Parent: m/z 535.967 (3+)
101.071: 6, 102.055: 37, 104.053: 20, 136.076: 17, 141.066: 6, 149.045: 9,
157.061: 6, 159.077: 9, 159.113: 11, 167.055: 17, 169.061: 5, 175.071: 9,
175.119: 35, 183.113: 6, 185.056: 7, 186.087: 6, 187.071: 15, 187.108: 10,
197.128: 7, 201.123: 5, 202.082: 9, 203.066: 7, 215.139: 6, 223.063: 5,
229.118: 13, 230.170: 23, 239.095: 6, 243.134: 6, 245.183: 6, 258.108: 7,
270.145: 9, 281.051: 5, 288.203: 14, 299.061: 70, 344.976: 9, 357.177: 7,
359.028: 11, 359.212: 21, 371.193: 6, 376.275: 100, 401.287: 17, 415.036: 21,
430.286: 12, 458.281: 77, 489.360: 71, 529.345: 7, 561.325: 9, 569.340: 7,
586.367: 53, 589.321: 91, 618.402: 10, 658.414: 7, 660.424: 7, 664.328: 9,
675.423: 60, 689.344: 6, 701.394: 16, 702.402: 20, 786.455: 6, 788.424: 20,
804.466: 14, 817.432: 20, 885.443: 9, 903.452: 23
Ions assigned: 102.055 -> Imm-E, 159.113 -> a(2), 187.108 -> b(2), 230.170 -> whole tag, 245.183 -> y(2)^2, 357.177 -> b(4)-18, 376.275 -> y(1), 489.360 -> y(2), 618.402 -> y(3), 675.423 -> y(4), 689.344 -> b(7), 701.394 -> y(11)-18^2, 786.455 -> y(5)-18, 804.466 -> y(5)
Proposed peptide: VSSTLSNLEGELK(tmt), secure
Mods: a TMT 6/10/11-plex tag on K13; Share of listed intensity explained: 32%; Source protein: Arginine kinase (Q9NH48); Protein positions: 152-164; Observed mass: 1604.879 Da; Order not shown by the fragments: V1-S2, S3-N7

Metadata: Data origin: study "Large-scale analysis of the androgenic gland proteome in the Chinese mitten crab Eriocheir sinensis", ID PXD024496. Origin (species): Eriocheir sinensis. Androgenic glands ground in liquid nitrogen, sonicated in lysis buffer, proteins digested; peptides likely fractionated and analysed by LC-MS/MS on a Q Exactive HF. The sample: material: androgenic gland. Peptides were generated by digestion with trypsin. The fragmentation method was HCD, and the measurements were made on Q Exactive HF.